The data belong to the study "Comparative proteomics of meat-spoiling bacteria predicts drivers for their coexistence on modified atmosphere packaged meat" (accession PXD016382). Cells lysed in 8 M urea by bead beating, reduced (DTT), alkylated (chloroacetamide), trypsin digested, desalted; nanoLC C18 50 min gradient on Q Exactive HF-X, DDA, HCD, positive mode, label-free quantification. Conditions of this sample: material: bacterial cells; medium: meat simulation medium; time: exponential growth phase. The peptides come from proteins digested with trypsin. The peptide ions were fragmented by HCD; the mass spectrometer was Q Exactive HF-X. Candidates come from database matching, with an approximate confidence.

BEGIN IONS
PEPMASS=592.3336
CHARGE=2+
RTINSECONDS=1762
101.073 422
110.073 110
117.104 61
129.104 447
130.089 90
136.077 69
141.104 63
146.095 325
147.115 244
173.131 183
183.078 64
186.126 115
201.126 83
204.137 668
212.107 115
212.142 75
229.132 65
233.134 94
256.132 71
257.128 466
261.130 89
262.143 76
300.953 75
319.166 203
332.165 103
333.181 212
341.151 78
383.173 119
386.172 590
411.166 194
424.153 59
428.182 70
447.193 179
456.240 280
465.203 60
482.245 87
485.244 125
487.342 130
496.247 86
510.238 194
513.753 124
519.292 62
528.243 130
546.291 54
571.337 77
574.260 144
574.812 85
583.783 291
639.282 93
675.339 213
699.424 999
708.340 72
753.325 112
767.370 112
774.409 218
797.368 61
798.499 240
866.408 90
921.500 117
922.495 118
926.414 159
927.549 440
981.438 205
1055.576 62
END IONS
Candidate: [Carbamidomethyl]-AQEVPDAIRK
Match probability: 70%
Close rivals: none found
Precursor neutral mass: 1182.653 Da
Explained peaks: 101.073 is a1, 129.104 is y1-H2O, 130.089 is y1-NH3, 147.115 is y1, 229.132 is a2, 257.128 is b2, 386.172 is b3, 485.244 is b4, 487.342 is y4, 519.292 is y9-H2O^2, 699.424 is y6, 798.499 is y7, 927.549 is y8